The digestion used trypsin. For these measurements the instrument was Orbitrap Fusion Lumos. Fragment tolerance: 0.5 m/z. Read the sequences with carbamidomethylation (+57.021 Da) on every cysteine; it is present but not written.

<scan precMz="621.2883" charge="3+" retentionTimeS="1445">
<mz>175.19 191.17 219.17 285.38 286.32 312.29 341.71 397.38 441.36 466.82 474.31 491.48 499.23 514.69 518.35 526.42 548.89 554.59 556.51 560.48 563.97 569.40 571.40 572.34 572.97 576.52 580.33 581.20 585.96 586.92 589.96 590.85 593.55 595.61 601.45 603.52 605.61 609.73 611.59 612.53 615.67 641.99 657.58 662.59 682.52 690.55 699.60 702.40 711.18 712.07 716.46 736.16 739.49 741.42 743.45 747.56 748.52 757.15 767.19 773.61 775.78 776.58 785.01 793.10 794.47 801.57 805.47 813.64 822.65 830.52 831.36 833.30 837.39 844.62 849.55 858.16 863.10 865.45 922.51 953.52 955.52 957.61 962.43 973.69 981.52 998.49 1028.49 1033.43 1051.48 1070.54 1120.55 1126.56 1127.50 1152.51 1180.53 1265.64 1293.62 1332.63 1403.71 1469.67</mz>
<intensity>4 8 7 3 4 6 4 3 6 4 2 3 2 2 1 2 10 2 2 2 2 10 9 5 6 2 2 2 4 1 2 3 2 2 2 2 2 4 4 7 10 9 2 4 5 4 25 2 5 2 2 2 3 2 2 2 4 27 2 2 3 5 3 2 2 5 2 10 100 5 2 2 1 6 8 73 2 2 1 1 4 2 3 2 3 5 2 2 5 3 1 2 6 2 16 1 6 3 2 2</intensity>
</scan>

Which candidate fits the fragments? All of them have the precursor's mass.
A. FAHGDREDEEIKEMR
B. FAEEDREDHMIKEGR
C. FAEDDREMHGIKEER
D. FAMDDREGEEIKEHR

Choice D, FAMDDREGEEIKEHR.

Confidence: 99%
Annotation:
- y13++, 822.65
- y14++, 858.16
- y12++, 757.15
- y11++, 699.60
- b10, 1180.53
- precursor-H2O+++, 615.67
- y4, 569.40
- y13+++, 548.89
- y13-H2O++, 813.64
- y10++, 641.99
- a2, 191.17
- b2, 219.17
- y2, 312.29
- b11, 1293.62
- b14++, 844.62
- y3, 441.36
- y5, 682.52
- b9, 1051.48
- y1, 175.19
- b10++, 590.85
- y4++, 285.38
- y6-NH3, 794.47
- y9++, 563.97
- b9-H2O, 1033.43
- y9, 1126.56
- b7, 865.45
- b5, 580.33